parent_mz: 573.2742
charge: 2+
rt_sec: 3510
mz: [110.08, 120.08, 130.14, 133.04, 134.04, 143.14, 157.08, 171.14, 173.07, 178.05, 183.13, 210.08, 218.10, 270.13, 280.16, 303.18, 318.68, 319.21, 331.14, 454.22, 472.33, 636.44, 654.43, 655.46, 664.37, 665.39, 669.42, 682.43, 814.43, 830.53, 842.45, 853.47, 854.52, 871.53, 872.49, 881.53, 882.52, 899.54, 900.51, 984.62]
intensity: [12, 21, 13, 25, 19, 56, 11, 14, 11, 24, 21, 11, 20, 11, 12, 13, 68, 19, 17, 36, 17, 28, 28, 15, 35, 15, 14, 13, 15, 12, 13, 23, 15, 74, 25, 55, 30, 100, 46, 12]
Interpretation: EWRPIC[+57.0215]GID (confidence 99%)
Modifications: carbamidomethylation on C6
Molecular formula: C50H76N14O15S
Theoretical neutral mass: 1144.5335 Da
Precursor mass error: +0.3 ppm
Bonds covered: 5 of 8
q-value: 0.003
Neutral mass: 1144.534 Da
Peptide ends: one end was not made by the enzyme
Order not shown by the fragments: E1-W2, P4-I5, I8-D9
Fragment ions: 454.22 -> b3-H2O, 472.33 -> b3, 664.37 -> b5-H2O, 682.43 -> b5, 830.53 -> y7, 842.45 -> b6, 881.53 -> b7-H2O, 882.52 -> b7-H2O isotope, 899.54 -> b7, 900.51 -> b7 isotope, 984.62 -> a8

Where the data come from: Enzyme: trypsin. For these spectra the fragmentation method was HCD. Low-resolution MS/MS; allow 0.5 m/z on fragment masses.